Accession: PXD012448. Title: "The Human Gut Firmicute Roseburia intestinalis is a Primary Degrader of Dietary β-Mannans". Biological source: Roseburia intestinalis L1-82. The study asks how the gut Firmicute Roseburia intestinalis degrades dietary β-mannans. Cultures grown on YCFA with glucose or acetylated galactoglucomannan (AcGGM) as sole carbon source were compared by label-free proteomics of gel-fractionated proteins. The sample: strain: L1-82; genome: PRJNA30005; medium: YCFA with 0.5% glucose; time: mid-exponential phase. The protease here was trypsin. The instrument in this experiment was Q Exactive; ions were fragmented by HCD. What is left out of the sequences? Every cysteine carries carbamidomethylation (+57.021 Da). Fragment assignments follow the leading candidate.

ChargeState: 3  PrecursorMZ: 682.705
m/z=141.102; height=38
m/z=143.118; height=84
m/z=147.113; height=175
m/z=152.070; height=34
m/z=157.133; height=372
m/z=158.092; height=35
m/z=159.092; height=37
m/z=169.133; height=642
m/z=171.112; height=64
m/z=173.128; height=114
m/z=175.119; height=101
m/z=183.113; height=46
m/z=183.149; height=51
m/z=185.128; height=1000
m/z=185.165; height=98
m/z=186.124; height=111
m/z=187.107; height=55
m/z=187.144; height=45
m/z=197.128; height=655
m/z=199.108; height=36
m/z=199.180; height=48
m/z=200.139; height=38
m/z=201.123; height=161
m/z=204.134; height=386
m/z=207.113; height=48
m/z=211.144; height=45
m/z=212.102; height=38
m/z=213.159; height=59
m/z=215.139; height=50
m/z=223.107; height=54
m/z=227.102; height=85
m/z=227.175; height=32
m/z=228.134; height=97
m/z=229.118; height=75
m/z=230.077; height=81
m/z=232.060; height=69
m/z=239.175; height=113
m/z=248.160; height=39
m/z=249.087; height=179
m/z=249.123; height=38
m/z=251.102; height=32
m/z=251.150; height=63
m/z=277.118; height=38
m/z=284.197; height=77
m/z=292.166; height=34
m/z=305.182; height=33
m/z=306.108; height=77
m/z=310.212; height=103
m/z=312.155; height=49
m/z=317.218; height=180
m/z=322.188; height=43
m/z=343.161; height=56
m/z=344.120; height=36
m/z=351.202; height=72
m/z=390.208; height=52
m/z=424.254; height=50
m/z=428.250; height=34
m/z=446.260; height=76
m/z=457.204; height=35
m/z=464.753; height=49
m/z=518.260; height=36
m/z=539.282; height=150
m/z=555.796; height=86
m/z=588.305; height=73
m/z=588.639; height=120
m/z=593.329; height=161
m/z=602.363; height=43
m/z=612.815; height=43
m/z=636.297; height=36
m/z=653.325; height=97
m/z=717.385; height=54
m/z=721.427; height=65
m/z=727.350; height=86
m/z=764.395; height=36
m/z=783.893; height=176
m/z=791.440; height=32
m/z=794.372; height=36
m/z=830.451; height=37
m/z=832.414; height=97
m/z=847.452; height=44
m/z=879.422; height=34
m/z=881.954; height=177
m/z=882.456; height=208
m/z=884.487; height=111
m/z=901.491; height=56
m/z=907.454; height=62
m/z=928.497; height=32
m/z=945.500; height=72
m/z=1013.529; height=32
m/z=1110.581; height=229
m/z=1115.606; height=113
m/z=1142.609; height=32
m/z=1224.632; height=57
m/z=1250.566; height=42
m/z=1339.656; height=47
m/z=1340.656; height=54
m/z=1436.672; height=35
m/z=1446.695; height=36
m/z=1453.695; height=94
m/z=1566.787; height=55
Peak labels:
  147.113 y1
  204.134 y2
  317.218 y3
  446.260 y4
  593.329 y5
  721.427 y6
  884.487 y7
  1013.529 y8
  1110.581 y9
  555.796 y9++
  1224.632 y10
  612.815 y10++
  1339.656 y11
  1453.695 y12
  727.350 y12++
  1566.787 y13
  783.893 y13++
  881.954 y15++
  588.305 y15+++
  185.128 b2
  284.197 b3
  186.124 y2-H2O
  187.107 y2-NH3
  428.250 y4-H2O
  1436.672 y12-NH3
  157.133 a2
  310.212 internal PVI
  343.161 internal IND
  344.120 internal NDN
  424.254 internal PVIN
  457.204 internal INDN
  518.260 internal PEYK
  539.282 internal PVIND
  653.325 internal PVINDN
  794.372 internal PEYKFE
  588.639 y15+++ iso1
  882.456 y15++ iso1
  1340.656 y11 iso1
Top candidate: LAVPVINDNPEYKFEIGK
Conf.: confident, 99%
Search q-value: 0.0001
Source protein: 1-deoxy-D-xylulose-5-phosphate synthase (dxs_2, A0AAQ2Z6S1)
Protein positions: 168-185
Measured neutral mass: 2045.093 Da
Stretches of unproven order: L1-A2, P4-V5